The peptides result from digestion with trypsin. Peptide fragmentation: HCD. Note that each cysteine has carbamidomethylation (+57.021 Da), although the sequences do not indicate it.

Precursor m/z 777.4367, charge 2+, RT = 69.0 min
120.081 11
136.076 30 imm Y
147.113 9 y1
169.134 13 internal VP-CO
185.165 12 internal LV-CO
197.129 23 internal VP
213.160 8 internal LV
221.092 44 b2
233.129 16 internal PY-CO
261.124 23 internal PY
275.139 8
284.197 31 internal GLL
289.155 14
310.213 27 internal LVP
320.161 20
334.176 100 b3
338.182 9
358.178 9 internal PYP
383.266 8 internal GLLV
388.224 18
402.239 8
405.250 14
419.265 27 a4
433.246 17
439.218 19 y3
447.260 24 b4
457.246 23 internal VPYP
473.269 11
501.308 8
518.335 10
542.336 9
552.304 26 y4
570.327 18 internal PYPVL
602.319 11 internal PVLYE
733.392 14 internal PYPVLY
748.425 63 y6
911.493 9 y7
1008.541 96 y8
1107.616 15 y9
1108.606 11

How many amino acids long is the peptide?
13 amino acid residues.

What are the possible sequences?
YGLLVPYPVLYEK
Confidence: 99%

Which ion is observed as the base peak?
The peak at m/z 334.176 comes from b3, that is, the first 3 residues (YGL), charge 1+.

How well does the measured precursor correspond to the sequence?
The theoretical value, m/z 777.4343, yields a relative error of +3.0 ppm.